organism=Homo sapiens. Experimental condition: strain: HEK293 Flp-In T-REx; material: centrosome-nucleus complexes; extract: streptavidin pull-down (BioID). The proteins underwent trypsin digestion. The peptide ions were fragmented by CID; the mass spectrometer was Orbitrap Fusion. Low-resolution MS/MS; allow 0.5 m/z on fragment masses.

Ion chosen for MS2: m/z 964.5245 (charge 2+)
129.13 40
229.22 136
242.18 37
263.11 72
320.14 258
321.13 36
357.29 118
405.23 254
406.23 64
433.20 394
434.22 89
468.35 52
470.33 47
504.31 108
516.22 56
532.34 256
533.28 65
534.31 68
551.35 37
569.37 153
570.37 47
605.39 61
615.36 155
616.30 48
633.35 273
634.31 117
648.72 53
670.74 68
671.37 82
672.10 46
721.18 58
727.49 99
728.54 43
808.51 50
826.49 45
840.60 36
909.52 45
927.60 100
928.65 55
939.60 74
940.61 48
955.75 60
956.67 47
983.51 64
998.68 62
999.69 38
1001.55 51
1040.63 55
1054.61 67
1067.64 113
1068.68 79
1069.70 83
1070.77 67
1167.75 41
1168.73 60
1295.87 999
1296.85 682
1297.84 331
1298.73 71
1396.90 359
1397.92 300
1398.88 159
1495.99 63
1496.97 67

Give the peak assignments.
| m/z | ion |
|---|---|
| 229.22 | y2 |
| 357.29 | y3 |
| 470.33 | y4 |
| 569.37 | y5 |
| 727.49 | y7 |
| 840.60 | y8 |
| 927.60 | y9 |
| 998.68 | y10 |
| 1069.70 | y11 |
| 1295.87 | y13 |
| 1396.90 | y14 |
| 1495.99 | y15 |
| 263.11 | b2 |
| 320.14 | b3 |
| 433.20 | b4 |
| 532.34 | b5 |
| 633.35 | b6 |
| 1001.55 | b10 |
| 551.35 | y5-H2O |
| 909.52 | y9-H2O |
| 615.36 | b6-H2O |
| 983.51 | b10-H2O |
| 405.23 | a4 |
| 504.31 | a5 |
| 605.39 | a6 |
| 955.75 | precursor-H2O^2+ |
| 434.22 | b4 M+1 |
| 533.28 | b5 M+1 |
| 570.37 | y5 M+1 |
| 634.31 | b6 M+1 |
| 728.54 | y7 M+1 |
| 928.65 | y9 M+1 |
| 999.69 | y10 M+1 |
| 1070.77 | y11 M+1 |
| 1296.85 | y13 M+1 |
| 1397.92 | y14 M+1 |
| 1496.97 | y15 M+1 |

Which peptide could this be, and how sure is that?
DM(+15.99)GLVTPEAASLGTVIKPL (very strong)

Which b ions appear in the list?
b2, b3, b4, b5, b6 and b10.

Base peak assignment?
m/z 1295.87 is due to y13, that is, the last 13 residues (PEAASLGTVIKPL), charge 1+.

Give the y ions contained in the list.
y2, y3, y4, y5, y7, y8, y9, y10, y11, y13, y14 and y15.